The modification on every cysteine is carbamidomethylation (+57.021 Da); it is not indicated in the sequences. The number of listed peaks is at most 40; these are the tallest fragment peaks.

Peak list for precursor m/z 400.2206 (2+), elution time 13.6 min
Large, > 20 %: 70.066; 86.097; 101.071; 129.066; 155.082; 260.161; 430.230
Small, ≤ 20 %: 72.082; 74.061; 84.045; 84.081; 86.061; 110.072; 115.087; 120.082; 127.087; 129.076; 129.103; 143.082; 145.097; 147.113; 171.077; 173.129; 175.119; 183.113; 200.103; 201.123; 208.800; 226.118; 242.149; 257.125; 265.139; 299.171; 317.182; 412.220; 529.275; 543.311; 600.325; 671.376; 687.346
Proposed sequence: QAGIPEGK
Conf.: very high
Modifications: none; Monoisotopic mass: 798.4236 Da; Precursor mass error: +3.8 ppm; Intensity explained: 69%; Backbone bonds with an ion: 5 of 7; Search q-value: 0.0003; Taxon: Felis catus
Fragment ions:
| m/z | ion |
|---|---|
| 70.07 | imm. P |
| 84.05 | imm. E-H2O |
| 84.08 | imm. K-NH3 |
| 86.10 | imm. L/I |
| 101.07 | a1 |
| 129.07 | AG internal |
| 129.10 | y1-H2O |
| 147.11 | y1 |
| 200.10 | b2 |
| 242.15 | AGI internal |
| 257.13 | b3 |
| 412.22 | y4-H2O |
| 430.23 | y4 |
| 543.31 | y5 |
| 600.33 | y6 |
| 671.38 | y7 |

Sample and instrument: The sample comes from Felis catus. The sample: material: brain tissue; health: healthy. Proteolysis was carried out with trypsin. Fragmentation: HCD; instrument: Q Exactive HF.